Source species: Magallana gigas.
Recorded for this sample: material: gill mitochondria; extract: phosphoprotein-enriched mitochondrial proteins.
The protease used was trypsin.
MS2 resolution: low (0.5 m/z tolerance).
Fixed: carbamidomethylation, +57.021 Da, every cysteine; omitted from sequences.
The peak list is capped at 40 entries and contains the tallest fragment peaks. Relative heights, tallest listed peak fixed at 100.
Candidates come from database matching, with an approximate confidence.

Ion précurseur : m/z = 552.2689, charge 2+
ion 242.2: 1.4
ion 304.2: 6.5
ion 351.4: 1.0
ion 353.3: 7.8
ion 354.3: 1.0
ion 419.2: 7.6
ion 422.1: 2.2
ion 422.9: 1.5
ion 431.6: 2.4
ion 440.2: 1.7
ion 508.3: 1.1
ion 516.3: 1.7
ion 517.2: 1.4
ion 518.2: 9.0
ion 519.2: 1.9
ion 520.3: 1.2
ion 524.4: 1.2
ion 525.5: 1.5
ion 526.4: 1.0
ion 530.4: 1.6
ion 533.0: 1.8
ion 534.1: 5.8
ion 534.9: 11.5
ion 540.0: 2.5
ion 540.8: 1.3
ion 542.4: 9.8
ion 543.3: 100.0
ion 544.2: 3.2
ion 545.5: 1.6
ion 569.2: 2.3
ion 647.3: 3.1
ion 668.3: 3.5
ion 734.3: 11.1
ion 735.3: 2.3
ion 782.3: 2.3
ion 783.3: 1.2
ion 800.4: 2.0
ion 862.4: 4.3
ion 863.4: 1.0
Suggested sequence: QLQSEVDER, probability 99%
PTMs: none; Monoisotopic mass: 1102.5255 Da; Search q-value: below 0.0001
Assignments:
ion 242.2: 1.4 = none
ion 304.2: 6.5 = y2+
ion 351.4: 1.0 = none
ion 353.3: 7.8 = b3-NH3+
ion 354.3: 1.0 = b3-NH3+ 13C
ion 419.2: 7.6 = y3+
ion 422.1: 2.2 = none
ion 422.9: 1.5 = none
ion 431.6: 2.4 = y7++
ion 440.2: 1.7 = none
ion 508.3: 1.1 = none
ion 516.3: 1.7 = none
ion 517.2: 1.4 = none
ion 518.2: 9.0 = y4+
ion 519.2: 1.9 = y4+ 13C
ion 520.3: 1.2 = none
ion 524.4: 1.2 = none
ion 525.5: 1.5 = none
ion 526.4: 1.0 = none
ion 530.4: 1.6 = none
ion 533.0: 1.8 = none
ion 534.1: 5.8 = none
ion 534.9: 11.5 = none
ion 540.0: 2.5 = none
ion 540.8: 1.3 = none
ion 542.4: 9.8 = none
ion 543.3: 100.0 = precursor-H2O++
ion 544.2: 3.2 = none
ion 545.5: 1.6 = none
ion 569.2: 2.3 = b5-NH3+
ion 647.3: 3.1 = y5+
ion 668.3: 3.5 = b6-NH3+
ion 734.3: 11.1 = y6+
ion 735.3: 2.3 = y6+ 13C
ion 782.3: 2.3 = b7-H2O+
ion 783.3: 1.2 = none
ion 800.4: 2.0 = none
ion 862.4: 4.3 = y7+
ion 863.4: 1.0 = y7+ 13C